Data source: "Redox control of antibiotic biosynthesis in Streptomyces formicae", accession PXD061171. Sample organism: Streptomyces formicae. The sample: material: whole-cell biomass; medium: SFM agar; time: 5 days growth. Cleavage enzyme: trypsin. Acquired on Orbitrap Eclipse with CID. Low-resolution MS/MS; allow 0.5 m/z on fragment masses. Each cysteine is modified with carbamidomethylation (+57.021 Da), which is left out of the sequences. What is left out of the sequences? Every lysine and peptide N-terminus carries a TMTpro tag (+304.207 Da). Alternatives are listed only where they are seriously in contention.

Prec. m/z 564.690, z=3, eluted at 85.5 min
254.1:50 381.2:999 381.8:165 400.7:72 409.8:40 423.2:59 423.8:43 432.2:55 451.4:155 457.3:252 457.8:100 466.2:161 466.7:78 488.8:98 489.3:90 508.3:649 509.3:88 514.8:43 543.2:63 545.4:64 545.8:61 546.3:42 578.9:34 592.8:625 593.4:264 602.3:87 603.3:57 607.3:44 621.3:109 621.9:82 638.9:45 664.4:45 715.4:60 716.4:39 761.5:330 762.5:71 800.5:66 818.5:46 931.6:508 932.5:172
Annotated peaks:
y5 2+: 381.2
y2: 508.3
b9 2+: 592.8
b6: 931.6
y5: 761.5
b6-H2O 2+: 457.3
b6 M+1: 932.5
b6 2+: 466.2
y1: 451.4
b10 2+: 621.3
b2: 489.3
y2 M+1: 509.3
b3 or y9 2+: 602.3
b5-H2O 2+: 400.7
y5 M+1: 762.5
b5-H2O: 800.5
b8 2+: 543.2
y8 2+: 545.8
b5: 818.5
y4: 664.4
y3: 607.3
b7 2+: 514.8
b5 2+: 409.8
Assignment: ALLESLPGVGK
How sure: 0.99
Modifications: only the fixed ones
Formula: C65[13C]14H136N14[15N]4O21
Matched intensity: 78%
Backbone bonds with an ion: 8 of 10
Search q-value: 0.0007
Precursor neutral mass: 1691.048 Da
Specificity: one end was not made by the enzyme
Order taken from the database: A1-L2, E4-S5